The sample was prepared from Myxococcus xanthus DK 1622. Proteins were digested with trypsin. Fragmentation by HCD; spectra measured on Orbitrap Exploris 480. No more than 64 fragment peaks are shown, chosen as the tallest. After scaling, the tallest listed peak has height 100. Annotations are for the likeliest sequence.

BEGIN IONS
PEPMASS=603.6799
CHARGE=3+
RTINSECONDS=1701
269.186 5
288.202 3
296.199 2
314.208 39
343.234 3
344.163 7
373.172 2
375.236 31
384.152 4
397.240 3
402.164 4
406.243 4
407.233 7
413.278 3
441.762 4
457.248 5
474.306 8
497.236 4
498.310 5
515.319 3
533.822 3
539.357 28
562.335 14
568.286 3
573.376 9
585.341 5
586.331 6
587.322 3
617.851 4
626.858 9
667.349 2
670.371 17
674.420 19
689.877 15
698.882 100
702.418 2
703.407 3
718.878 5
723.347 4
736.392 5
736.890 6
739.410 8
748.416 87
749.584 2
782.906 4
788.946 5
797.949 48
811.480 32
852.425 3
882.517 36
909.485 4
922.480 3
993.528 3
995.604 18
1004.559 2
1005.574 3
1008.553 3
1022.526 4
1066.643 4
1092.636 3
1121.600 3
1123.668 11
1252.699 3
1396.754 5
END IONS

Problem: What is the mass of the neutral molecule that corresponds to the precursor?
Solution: A neutral mass of 1808.018 Da follows from (m/z − 1.00728) × 3.

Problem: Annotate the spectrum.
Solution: y2 = 288.202, b3-H2O = 296.199, b3 = 314.208, int(VGSE) = 373.172, y3 = 375.236, y7-H2O^2 = 397.240, y7^2 = 406.243, b4 = 413.278, y8^2 = 441.762, y4 = 474.306, y9^2 = 498.310, y10^2 = 533.822, y11^2 = 562.335, y5 = 573.376, y12-H2O^2 = 617.851, y12^2 = 626.858, y13^2 = 670.371, y6 = 674.420, y14-H2O^2 = 689.877, y14^2 = 698.882, y15-H2O^2 = 739.410, y15^2 = 748.416, y16-H2O^2 = 788.946, y16^2 = 797.949, y7 = 811.480, y8 = 882.517, y9 = 995.604, y10 = 1066.643, y11 = 1123.668, y12 = 1252.699, y14 = 1396.754

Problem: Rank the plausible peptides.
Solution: TLVVGSEGALAHTVVSLR 99%

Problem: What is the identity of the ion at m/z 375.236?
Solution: m/z 375.236, ion y3, the last 3 residues (SLR), charge 1+.

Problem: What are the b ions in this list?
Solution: b3 and b4.

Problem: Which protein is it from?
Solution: TonB-dependent receptor (MXAN_5726, Q1D0F9), residues 99 to 116.